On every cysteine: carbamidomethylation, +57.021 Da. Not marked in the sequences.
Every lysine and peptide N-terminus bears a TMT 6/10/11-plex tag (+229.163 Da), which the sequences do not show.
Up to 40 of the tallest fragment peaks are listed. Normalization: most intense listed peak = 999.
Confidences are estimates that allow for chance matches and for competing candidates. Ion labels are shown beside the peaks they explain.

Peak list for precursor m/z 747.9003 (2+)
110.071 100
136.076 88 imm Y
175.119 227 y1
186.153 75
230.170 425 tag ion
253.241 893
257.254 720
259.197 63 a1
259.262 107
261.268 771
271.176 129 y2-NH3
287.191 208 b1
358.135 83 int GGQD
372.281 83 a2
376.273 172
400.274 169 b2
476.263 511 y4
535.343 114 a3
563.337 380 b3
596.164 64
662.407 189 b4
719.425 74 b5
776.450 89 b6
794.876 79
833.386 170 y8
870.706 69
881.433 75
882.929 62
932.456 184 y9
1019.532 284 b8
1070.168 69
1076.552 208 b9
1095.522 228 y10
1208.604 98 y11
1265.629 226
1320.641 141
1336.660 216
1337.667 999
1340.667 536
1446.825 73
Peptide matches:
- GLYVGGQDGMLR, confident, 99%
Elemental formula: C62[13C]4H108N17[15N]O19S; Precursor mass error: -0.2 ppm; Intensity explained: 42%; Backbone bonds with an ion: 9 of 11; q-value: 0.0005; Precursor neutral mass: 1493.786 Da; Stretches of unproven order: Q7-D8, M10-L11

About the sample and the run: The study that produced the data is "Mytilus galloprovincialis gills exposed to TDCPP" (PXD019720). Organism of origin: Mytilus galloprovincialis. Sample conditions: run type: fraction series; material: gills; mixed conditions: control, solvent control (acetone) and TDCPP 10 µg/L at 7 and 28 days; extract: high pH reversed-phase peptide fraction; fraction: fraction 5. Proteolysis was carried out with trypsin. Tandem mass spectra were obtained on LTQ Orbitrap Elite.